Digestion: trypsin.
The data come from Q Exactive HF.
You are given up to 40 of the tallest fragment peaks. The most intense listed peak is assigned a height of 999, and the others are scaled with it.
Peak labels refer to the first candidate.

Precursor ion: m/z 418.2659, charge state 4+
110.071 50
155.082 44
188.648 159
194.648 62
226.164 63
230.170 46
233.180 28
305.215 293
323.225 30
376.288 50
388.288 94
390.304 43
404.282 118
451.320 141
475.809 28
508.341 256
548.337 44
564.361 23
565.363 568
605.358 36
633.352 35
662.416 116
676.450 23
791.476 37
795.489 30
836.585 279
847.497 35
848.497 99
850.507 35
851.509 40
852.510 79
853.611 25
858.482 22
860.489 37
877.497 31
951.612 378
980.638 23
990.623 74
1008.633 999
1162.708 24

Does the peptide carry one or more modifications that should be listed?
Yes, this peptide has a TMTpro tag on the N-terminus, a TMTpro tag on K2 and a TMTpro tag on K8.

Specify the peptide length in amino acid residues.
The peptide has 8 residues.

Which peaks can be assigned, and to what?
155.082 = int GP, 226.164 = y1 2+, 305.215 = intact tag, 376.288 = a1, 404.282 = b1, 451.320 = y1, 508.341 = y2, 548.337 = y3-NH3, 565.363 = y3, 605.358 = int K(+304.21)DG, 662.416 = y4, 836.585 = b2, 951.612 = b3, 980.638 = a4, 990.623 = b4-H2O, 1008.633 = b4, 1162.708 = b6

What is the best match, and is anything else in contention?
(+304.21)-VK(+304.21)DGPGGK(+304.21) 0.99

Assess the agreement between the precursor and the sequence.
theoretical_mz=418.2659; error=0.0 ppm.

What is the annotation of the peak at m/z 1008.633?
The ion at m/z 1008.633 is b4, corresponding to the first 4 residues (VKDG), charge 1+.

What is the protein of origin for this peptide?
Sterol carrier protein 2 (Scp2, P11915), residues 463 to 470 (shared; other genes: 1).